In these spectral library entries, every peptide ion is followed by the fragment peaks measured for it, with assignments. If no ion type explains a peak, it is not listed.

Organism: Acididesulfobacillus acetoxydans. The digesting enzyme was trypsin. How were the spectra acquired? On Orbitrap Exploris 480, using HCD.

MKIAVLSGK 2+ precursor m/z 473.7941
104.054  19% Imm-M
129.103  100% y1-H2O
147.114  4% y1
204.136  5% y2
260.144  14% b2
284.199  6% internal-IAV
291.167  14% y3
355.221  2% b3-H2O
373.229  12% b3
399.759  3% y8-NH3 2+
404.253  14% y4
408.273  11% y8 2+
503.320  8% y5
574.359  36% y6
687.444  62% y7
815.540  12% y8
Probability: 99%

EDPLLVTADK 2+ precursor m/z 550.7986
102.056  5% a1
129.103  100% y1-H2O
130.087  8% y1-NH3
147.114  13% y1
217.084  5% a2
324.121  10% b3-H2O
428.761  24% y8 2+
434.226  14% y4
437.210  10% b4-H2O
533.297  21% y5
646.381  31% y6
759.462  12% y7
856.520  12% y8
Probability: 99%

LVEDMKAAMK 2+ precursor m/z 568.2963
104.054  11% Imm-M
129.103  78% y1-H2O
130.087  17% y1-NH3
147.114  24% y1
185.166  94% a2
213.161  29% b2
420.234  23% y4
453.219  18% y8-H2O 2+
462.223  12% y8 2+
511.753  30% y9 2+
548.327  10% y5
679.371  18% y6
794.394  26% y7
905.427  14% y8-H2O
923.437  100% y8
1022.509  19% y9
Probability: 99%

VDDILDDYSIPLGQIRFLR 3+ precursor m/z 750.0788
101.072  8% Imm-Q
120.082  14% Imm-F
136.077  23% Imm-Y
175.120  11% y1
187.109  10% a2
201.124  14% internal-SI
215.104  9% b2
330.131  59% b3
344.148  15% internal-DDI
411.264  8% internal-SIPL
443.215  17% b4
550.342  20% y9 2+
650.403  29% y11 2+
731.932  48% y12 2+
744.409  9% precursor-NH3 3+
789.446  30% y13 2+
789.949  40% y13 2+ isotope
846.962  67% y14 2+
847.461  84% y14 2+ isotope
903.504  100% y15 2+
960.041  12% y16 2+
960.545  16% y16 2+ isotope
1017.555  29% y17 2+
1082.651  15% y9-NH3
Probability: 99%